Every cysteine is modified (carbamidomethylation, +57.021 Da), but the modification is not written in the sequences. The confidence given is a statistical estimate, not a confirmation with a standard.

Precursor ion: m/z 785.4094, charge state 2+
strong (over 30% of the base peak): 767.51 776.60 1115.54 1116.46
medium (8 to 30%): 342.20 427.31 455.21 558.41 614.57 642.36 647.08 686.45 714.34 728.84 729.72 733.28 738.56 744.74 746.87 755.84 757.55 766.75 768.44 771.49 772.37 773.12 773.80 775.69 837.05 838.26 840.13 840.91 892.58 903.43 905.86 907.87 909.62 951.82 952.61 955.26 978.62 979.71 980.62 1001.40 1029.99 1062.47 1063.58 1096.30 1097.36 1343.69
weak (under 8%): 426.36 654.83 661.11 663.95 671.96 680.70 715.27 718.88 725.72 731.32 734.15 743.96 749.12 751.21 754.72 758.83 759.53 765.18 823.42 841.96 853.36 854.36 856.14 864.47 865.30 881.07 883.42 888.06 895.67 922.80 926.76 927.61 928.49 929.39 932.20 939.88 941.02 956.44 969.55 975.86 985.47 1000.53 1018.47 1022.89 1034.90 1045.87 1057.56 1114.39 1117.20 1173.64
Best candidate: LLDIPDGLSELDNR
Posterior probability: 99%
PTMs: none
Molecular formula: C67H112N18O25
Mass error: -0.2 ppm
Explained intensity: 29%
Bond coverage: 7 of 13
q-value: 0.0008
Labelled peaks: 342.20 b3, 427.31 a4, 455.21 b4, 558.41 y10^2, 728.84 y13^2, 733.28 y6, 734.15 y6 M+1, 776.60 p-18^2, 903.43 y8, 1000.53 y9-18, 1001.40 y9-17, 1018.47 y9, 1115.54 y10, 1116.46 y10 M+1, 1343.69 y12

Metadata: The sample was sourced from Ceratopteris richardii. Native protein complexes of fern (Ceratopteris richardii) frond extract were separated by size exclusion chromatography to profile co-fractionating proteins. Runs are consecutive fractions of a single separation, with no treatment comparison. Experimental condition: run type: fraction series; material: frond extract; extract: native extract, size exclusion chromatography. Proteins were digested with trypsin. Data acquired on Orbitrap Fusion. Expect fragment mass errors of up to 0.5 m/z.